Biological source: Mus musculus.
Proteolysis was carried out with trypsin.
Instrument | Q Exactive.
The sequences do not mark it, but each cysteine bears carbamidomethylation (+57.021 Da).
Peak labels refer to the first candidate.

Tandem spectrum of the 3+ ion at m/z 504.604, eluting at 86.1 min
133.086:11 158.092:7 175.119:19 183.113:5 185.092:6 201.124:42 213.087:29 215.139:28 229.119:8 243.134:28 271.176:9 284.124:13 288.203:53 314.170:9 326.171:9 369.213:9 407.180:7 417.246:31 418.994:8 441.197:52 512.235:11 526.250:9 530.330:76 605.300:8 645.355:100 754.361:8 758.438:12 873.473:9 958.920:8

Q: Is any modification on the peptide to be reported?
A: No, none to report.

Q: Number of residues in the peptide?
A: The peptide has 13 residues.

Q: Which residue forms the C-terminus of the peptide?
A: Arginine, symbol R.

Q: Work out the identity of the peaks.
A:
y(1) +R	175.119
y(2) +L	288.203
y(3) +E	417.246
y(4) +L	530.330
y(5) +D	645.355
y(6) +L	758.438
y(7) +D	873.473
b(2) +LE	243.134
b(3) +A	314.170
b(5) +PD	526.250
b(7) +ID	754.361
y(1)-NH3	158.092
y(2)-NH3	271.176
a(2)	215.139
PD-CO internal	185.092
DI-CO internal	201.124
PD internal	213.087
DI internal	229.119
APD internal	284.124
PDI internal	326.171
PDID internal	441.197

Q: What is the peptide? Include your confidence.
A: LEAPDIDLDLELR
Estimated probability: 0.99
Lower-ranked matches: n/a

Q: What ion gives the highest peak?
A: m/z 645.355 represents y(5), namely the last 5 residues (DLELR), charge 1+.

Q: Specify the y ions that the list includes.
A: y1, y2, y3, y4, y5, y6 and y7.

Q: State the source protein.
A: Titin (Ttn, A2ASS6), residues 24726 to 24738; it is shared, with other genes numbering 1.